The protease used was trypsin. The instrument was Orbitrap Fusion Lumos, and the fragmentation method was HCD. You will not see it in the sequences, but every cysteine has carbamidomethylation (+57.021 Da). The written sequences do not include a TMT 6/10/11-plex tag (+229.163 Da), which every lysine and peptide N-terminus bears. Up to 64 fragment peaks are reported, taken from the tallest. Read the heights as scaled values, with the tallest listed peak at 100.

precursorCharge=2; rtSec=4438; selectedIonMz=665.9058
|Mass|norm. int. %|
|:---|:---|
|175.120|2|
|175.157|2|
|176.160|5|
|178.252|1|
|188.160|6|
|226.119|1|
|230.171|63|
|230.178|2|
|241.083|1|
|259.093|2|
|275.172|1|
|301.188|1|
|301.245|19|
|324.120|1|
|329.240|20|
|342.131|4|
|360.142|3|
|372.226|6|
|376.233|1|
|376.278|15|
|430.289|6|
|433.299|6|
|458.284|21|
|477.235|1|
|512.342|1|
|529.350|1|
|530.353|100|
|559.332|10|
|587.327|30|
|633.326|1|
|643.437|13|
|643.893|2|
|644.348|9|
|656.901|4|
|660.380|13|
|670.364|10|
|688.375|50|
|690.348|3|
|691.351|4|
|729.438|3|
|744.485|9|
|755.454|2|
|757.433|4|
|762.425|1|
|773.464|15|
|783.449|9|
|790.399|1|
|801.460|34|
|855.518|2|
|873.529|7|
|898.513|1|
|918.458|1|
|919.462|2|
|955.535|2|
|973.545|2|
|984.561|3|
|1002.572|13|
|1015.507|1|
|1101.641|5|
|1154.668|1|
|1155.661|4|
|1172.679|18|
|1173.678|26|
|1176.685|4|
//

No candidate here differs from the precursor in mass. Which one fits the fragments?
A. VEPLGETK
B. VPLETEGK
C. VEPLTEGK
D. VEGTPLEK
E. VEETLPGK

Choice E (VEETLPGK). How many b and y ions does each candidate match? 6 for A, 6 for B, 8 for C, 6 for D and 14 for E.

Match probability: 99%
Peaks accounted for: 230.171 cleaved tag, 241.083 int(EE-H2O), 259.093 int(EE), 301.245 a1, 329.240 b1, 342.131 int(EET-H2O), 360.142 int(EET), 376.278 y1, 430.289 a2, 433.299 y2, 458.284 b2, 512.342 y3-H2O, 530.353 y3, 559.332 a3, 587.327 b3, 643.437 y4, 656.901 p-H2O^2+, 660.380 a4, 670.364 b4-H2O, 688.375 b4, 744.485 y5, 773.464 a5, 783.449 b5-H2O, 801.460 b5, 855.518 y6-H2O, 873.529 y6, 898.513 b6, 955.535 b7, 984.561 y7-H2O, 1002.572 y7